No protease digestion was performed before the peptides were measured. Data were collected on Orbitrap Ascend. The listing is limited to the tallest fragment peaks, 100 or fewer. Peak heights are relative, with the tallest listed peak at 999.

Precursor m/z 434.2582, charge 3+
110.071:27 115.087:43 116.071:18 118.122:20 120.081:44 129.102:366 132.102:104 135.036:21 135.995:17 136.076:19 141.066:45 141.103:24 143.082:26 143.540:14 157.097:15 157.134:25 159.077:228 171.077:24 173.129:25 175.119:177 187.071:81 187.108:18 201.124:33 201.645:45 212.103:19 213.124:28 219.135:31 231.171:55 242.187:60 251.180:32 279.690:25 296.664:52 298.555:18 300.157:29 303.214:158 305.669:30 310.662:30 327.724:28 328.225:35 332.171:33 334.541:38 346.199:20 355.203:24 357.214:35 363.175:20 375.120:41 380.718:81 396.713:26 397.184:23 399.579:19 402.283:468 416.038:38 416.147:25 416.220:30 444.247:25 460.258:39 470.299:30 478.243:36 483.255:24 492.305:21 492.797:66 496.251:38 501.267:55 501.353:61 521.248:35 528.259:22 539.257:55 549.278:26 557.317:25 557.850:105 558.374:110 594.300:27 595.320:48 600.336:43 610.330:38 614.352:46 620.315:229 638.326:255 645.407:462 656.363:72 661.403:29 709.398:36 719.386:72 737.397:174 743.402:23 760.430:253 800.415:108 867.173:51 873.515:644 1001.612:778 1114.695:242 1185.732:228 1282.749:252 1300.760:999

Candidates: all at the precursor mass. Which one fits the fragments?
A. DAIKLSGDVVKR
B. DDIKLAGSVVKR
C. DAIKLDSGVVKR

Answer: C

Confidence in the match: 99%
Fragment ions: [(1300.76, "p"), (1001.61, "y9"), (873.52, "y8"), (402.28, "y3"), (645.41, "y6"), (129.10, "internal GV-28"), (760.43, "y7"), (1114.70, "y10"), (1185.73, "y11"), (159.08, "a2"), (175.12, "y1"), (303.21, "y2"), (558.37, "y5"), (800.42, "b8"), (557.85, "y10^2"), (380.72, "y7^2"), (187.07, "b2"), (656.36, "b6"), (492.80, "y9-17^2"), (501.35, "y4"), (242.19, "internal IK"), (201.65, "y3^2"), (334.54, "y9^3"), (357.21, "internal KLD"), (251.18, "y4^2"), (470.30, "internal IKLD"), (300.16, "b3"), (444.25, "internal KLDS"), (279.69, "y5^2"), (743.40, "b7"), (492.31, "y9-18^2"), (157.10, "internal GV")]